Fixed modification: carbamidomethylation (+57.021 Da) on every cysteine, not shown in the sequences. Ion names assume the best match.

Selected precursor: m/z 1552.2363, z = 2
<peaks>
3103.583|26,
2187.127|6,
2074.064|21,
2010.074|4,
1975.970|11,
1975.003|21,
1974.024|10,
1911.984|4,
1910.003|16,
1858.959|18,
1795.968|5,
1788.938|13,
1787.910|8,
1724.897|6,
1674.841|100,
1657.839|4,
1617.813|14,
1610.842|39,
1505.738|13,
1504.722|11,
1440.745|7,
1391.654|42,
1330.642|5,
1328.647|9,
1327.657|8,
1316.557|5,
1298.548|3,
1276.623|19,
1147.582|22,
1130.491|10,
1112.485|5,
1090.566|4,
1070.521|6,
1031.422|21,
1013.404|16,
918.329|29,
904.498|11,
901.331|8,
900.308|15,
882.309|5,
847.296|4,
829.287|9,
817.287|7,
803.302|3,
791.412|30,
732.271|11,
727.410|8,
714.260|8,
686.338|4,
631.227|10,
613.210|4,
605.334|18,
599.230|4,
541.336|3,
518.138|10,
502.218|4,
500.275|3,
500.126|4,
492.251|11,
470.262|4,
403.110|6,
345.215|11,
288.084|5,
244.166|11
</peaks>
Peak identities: 244.166 -> y2; 345.215 -> y3; 492.251 -> y4; 605.334 -> y5; 791.412 -> y6; 904.498 -> y7; 1090.566 -> y9; 1147.582 -> y10; 1276.623 -> y11; 1391.654 -> y12; 1504.722 -> y13; 1617.813 -> y14; 1674.841 -> y15; 1787.910 -> y16; 1858.959 -> y17; 403.110 -> b4; 518.138 -> b5; 631.227 -> b6; 732.271 -> b7; 847.296 -> b8; 918.329 -> b9; 1031.422 -> b10; 1130.491 -> b11; 1316.557 -> b13; 541.336 -> y5-CH4SO; 727.410 -> y6-CH4SO; 1327.657 -> y12-CH4SO; 1440.745 -> y13-CH4SO; 1610.842 -> y15-CH4SO; 1657.839 -> y15-NH3; 1910.003 -> y18-CH4SO; 500.126 -> b5-H2O; 613.210 -> b6-H2O; 714.260 -> b7-H2O; 829.287 -> b8-H2O; 1013.404 -> b10-H2O; 1112.485 -> b11-H2O; 1298.548 -> b13-H2O; 288.084 -> internal DDG; 1505.738 -> y13 iso1
First choice: DDDGDLTDALVDAIGLIDEGGEIWLM[Oxidation]TPK
How sure: 0.98
Modifications: oxidation on M26
Precursor mass error: -0.3 ppm
Cleavages seen: 23 of 28
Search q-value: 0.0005
Protein match: DUF3052 domain-containing protein (SRIMR7_28270, A0ABY3Z6W5)
Species: Streptomyces rimosus
Neutral mass: 3102.458 Da

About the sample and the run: The biological material was derived from Streptomyces rimosus subsp. rimosus. The proteins underwent trypsin digestion. Run on Q Exactive HF. Where isotope peaks gave a fragment's charge, it was converted to its singly charged m/z.